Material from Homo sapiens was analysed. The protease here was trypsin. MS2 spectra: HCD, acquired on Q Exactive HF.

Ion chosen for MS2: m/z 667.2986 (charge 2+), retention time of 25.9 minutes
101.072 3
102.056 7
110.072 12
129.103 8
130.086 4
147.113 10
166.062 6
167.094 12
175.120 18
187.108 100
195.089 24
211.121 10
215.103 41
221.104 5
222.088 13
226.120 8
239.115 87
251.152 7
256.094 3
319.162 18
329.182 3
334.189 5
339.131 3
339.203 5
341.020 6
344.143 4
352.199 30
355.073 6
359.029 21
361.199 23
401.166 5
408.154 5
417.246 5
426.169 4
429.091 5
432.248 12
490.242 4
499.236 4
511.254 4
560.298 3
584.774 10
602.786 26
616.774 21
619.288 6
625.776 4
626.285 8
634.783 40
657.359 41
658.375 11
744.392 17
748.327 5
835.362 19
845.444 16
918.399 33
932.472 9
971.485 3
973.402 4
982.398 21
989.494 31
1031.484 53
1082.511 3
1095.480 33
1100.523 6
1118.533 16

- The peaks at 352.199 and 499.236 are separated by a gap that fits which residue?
  With a residue mass of 147.035, methionine (M) with oxidation matches the gap of 147.037.

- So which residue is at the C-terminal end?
  The residue is arginine (R).

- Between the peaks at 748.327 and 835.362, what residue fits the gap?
  The match is serine (S): gap 87.035, residue mass 87.032.

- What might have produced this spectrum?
  #1 THLM(+15.99)SEEEWR - 0.99

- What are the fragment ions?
  - 175.120: y1 +R
- 361.199: y2 +W
- 490.242: y3 +E
- 619.288: y4 +E
- 748.327: y5 +E
- 835.362: y6 +S
- 982.398: y7 +M(+15.99)
- 1095.480: y8 +L
- 616.774: y9^2 +H
- 239.115: b2 +TH
- 352.199: b3 +L
- 499.236: b4 +M(+15.99)
- 973.402: b8
- 918.399: y7-64
- 1031.484: y8-64
- 584.774: y9-64^2
- 221.104: b2-18
- 334.189: b3-18
- 211.121: a2
- 102.056: imm. E
- 110.072: imm. H